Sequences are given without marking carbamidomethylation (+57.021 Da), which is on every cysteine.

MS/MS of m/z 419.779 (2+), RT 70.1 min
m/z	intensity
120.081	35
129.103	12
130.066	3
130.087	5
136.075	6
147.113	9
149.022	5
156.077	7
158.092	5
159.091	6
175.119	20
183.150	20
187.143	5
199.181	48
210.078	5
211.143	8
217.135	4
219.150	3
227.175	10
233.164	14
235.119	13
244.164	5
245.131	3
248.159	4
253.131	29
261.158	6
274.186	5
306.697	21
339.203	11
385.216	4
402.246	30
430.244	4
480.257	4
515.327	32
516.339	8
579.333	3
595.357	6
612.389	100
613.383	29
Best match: ILPLQVR - 80%; else LLPLQVR - 15%
Neutral mass: 837.543 Da
Ion assignments for the leading candidate:
120.081	35	?
129.103	12	?
130.066	3	?
130.087	5	?
136.075	6	?
147.113	9	?
149.022	5	?
156.077	7	?
158.092	5	y1-NH3
159.091	6	?
175.119	20	y1
183.150	20	int. LP-CO
187.143	5	?
199.181	48	a2
210.078	5	?
211.143	8	int. LP
217.135	4	?
219.150	3	?
227.175	10	b2
233.164	14	?
235.119	13	?
244.164	5	?
245.131	3	?
248.159	4	?
253.131	29	?
261.158	6	?
274.186	5	y2
306.697	21	y5 2+
339.203	11	int. PLQ
385.216	4	y3-NH3
402.246	30	y3
430.244	4	?
480.257	4	?
515.327	32	y4
516.339	8	?
579.333	3	?
595.357	6	y5-NH3
612.389	100	y5
613.383	29	?

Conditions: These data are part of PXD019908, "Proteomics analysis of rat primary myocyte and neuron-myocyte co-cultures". Sample source (organism): Rattus norvegicus. Recorded for this sample: material: neonatal cardiomyocyte and sympathetic neuron co-culture cells; treatment: co-culture with sympathetic stellate neurons. Peptides were generated by digestion with trypsin. Note that the instrument was Q Exactive.